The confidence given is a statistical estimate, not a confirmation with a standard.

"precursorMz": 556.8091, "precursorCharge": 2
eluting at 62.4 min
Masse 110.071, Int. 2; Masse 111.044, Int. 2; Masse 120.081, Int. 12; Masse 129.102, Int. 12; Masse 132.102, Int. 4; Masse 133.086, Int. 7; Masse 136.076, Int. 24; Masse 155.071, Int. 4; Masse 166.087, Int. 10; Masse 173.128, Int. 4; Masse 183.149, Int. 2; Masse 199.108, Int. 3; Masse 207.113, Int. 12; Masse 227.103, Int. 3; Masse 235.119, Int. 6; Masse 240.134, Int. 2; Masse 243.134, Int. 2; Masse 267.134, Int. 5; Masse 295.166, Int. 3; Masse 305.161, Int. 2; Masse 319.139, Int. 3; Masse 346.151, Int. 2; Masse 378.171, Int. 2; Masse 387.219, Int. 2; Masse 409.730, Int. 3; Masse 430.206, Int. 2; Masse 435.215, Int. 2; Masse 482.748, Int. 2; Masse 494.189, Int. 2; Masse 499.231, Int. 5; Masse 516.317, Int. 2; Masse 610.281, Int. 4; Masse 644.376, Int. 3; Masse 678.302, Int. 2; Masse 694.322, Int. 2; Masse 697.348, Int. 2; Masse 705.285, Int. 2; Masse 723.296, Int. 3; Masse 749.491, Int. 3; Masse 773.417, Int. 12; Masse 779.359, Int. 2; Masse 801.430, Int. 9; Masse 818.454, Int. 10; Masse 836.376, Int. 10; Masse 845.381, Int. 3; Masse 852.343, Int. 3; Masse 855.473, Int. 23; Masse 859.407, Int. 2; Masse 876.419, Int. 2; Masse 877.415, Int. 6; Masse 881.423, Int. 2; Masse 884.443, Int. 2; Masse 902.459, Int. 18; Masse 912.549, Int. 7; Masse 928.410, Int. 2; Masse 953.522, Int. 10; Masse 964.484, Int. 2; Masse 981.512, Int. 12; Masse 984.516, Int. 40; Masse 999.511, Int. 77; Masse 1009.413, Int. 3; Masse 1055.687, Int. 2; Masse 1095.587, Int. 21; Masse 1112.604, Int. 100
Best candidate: KEYRLQYL [highly likely, 95%]
Modified residues: none
Elemental formula: C52H81N13O14
Theoretical neutral mass: 1111.6026 Da
Protein: Anaphase-promoting complex subunit 5 (ANAPC5, Q9UJX4)
Organism: Homo sapiens
Neutral mass: 1111.604 Da
Matched peaks:
y1 132.102
imm(Y) 136.076
b2-H2O 240.134
y2 295.166
b6²⁺ 409.730
b7-NH3²⁺ 482.748
b6-NH3 801.430
b6 818.454
y6 855.473
a7 953.522
b7-NH3 964.484
b7 981.512
y7 984.516
precursor 1112.604
Likely co-fragmented peptide: LPEEQDRLL (2+), giving y4 516.317, y5 644.376, y6 773.417, y7 902.459, y8 999.511

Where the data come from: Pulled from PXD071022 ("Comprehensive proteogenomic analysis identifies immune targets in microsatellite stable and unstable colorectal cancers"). Biological source: Homo sapiens. Experimental condition: material: primary tumor tissue (large intestine); clinical group: colorectal adenocarcinoma; extract: HLA class I peptides (W6/32 immunoprecipitation). Digestion enzyme: none used. Note that the instrument was Orbitrap Ascend.